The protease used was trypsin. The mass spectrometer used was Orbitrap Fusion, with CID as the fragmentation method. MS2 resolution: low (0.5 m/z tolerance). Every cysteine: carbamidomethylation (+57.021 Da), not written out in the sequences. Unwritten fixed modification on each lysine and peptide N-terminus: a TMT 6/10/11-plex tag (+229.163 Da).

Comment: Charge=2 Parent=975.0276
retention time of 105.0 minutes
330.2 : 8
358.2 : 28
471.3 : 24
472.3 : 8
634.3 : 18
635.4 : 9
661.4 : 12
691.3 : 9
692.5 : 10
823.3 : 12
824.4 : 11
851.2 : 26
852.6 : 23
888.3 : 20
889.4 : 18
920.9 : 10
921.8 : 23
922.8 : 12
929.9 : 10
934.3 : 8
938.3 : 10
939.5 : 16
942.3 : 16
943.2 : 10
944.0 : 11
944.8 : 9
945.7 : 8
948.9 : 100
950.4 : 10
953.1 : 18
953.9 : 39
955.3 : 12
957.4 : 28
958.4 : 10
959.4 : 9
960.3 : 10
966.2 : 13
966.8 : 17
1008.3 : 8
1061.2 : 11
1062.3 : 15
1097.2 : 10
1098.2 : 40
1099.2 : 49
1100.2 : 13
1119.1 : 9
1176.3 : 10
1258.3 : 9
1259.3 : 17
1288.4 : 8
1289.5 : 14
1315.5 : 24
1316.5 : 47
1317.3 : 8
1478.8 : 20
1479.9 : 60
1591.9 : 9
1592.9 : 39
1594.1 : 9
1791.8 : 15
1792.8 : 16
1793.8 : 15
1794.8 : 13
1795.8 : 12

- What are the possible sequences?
  QIYGCPLGGIGGGTITR (prob. 99%)

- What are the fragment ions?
    330.2 a1
  358.2 b1
  471.3 b2
  634.3 b3
  635.4 b3 13C
  661.4 y7
  691.3 b4
  823.3 a5
  851.2 b5
  888.3 y10
  966.2 p-H2O^2+
  1098.2 y12
  1315.5 y14
  1478.8 y15
  1591.9 y16